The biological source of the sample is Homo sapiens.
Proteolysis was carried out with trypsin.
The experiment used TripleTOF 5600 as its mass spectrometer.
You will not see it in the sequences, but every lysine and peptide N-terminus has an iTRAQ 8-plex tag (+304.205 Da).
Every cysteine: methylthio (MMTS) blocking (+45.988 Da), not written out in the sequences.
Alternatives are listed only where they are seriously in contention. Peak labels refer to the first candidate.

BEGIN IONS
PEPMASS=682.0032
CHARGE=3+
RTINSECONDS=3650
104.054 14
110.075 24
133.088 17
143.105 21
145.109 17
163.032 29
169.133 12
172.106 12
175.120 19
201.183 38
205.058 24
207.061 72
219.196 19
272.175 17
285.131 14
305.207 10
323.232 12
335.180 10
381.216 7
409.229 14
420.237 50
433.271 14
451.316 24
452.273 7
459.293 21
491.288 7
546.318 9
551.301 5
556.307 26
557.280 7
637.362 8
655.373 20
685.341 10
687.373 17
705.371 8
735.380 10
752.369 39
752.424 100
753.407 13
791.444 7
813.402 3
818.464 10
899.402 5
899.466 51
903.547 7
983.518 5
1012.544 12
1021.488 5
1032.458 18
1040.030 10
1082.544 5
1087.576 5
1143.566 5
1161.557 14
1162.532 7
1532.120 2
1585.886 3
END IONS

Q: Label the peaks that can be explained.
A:
175.120: y1 +R
272.175: y2 +P
409.229: y3 +H
556.307: y4 +F
655.373: y5 +V
752.424: y6 +P
1032.458: y8 +CM
433.271: b1 +Q
637.362: b3 +GF
899.466: b5 +DF
1012.544: b6 +L
1161.557: b7 +C
735.380: y6-NH3
104.054: imm(M)

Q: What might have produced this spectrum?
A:
- QGFDFLCMPVFHPR - 0.99